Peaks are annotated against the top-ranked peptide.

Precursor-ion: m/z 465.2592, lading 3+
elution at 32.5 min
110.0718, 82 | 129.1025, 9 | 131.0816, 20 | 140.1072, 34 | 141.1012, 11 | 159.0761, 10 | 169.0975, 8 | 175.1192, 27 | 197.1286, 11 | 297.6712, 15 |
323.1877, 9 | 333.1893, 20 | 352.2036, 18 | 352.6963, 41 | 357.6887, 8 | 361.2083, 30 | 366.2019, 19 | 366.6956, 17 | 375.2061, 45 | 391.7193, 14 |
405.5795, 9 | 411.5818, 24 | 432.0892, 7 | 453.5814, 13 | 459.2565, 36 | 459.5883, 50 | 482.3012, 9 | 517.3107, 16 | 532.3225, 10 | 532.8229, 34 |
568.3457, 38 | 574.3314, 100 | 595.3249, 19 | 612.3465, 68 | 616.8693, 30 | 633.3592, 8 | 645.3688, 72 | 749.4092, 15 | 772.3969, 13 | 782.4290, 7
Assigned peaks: 175.12 = y1; 333.19 = y3; 517.31 = y4; 574.33 = y5; 645.37 = y6; 323.19 = y6(2+); 782.43 = y7; 391.72 = y7(2+); 633.36 = y11(2+); 612.35 = b5; 749.41 = b6; 375.21 = b6(2+); 595.32 = b5-NH3; 297.67 = b5-H2O(2+); 366.20 = b6-H2O(2+); 366.70 = b6-NH3(2+); 459.26 = precursor-H2O(3+); 459.59 = precursor-NH3(3+); 131.08 = internal SA-CO; 159.08 = internal SA; 110.07 = H immonium
Best candidate: QIRVDHAGK[Propionyl]SAR, 90%
PTMs: propionylation on K9
Chemical formula: C58H100N22O18
Theoretical neutral mass: 1392.7586 Da
Precursor mass error: -2.0 ppm
Matched intensity: 65%
Bond coverage: 7 of 11
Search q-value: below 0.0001
Organism: Homo sapiens
Order not fixed by the main ion series: I2-D5, S10-A11

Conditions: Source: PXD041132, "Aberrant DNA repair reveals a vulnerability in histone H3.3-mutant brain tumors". The sample was taken from Homo sapiens. Recorded for this sample: strain: U2OS; material: cells (histone gel bands from total extract). The digesting enzyme was trypsin. Note that the data were acquired on Q Exactive HF with HCD fragmentation.